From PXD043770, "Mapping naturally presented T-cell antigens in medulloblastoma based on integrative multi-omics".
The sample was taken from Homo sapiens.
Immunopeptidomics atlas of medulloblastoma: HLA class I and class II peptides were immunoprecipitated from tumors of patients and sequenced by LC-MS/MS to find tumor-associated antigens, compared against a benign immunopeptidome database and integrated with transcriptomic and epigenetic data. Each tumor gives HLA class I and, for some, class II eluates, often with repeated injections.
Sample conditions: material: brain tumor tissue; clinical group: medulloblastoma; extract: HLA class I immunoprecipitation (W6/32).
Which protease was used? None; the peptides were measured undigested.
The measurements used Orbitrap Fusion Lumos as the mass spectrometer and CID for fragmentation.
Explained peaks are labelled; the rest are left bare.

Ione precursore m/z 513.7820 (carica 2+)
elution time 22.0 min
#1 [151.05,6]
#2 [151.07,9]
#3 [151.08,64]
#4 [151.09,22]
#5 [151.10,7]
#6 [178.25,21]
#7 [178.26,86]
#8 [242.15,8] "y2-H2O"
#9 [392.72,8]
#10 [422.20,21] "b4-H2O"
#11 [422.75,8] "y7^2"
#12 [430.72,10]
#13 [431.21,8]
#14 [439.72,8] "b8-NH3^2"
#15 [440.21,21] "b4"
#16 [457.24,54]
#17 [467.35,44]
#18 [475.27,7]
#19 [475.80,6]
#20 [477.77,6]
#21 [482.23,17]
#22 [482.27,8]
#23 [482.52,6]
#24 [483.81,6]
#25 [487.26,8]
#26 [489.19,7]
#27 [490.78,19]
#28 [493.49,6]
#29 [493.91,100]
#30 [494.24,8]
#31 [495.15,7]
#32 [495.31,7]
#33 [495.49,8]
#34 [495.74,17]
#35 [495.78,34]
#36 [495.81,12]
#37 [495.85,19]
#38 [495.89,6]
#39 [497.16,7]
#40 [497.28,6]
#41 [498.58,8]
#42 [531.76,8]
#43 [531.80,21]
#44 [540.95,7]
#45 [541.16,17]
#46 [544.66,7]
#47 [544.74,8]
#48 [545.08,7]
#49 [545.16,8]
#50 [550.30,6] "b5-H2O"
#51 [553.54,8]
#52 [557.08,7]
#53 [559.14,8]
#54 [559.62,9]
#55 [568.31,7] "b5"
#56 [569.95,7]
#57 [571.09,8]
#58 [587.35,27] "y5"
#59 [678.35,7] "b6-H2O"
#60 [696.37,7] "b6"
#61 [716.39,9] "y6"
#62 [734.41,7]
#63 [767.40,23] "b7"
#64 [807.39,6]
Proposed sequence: (pyro)-QAKEKQAQL
How sure: 90%
Alternatives: none
PTMs: cyclisation to pyroglutamate on the N-terminus
Molecular formula: C44H75N13O15
Theoretical neutral mass: 1025.5506 Da
Bonds covered: 6 of 8
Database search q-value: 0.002
Organism: Homo sapiens
Measured neutral mass: 1025.549 Da
Stretches of unproven order: Q1-A2, Q8-L9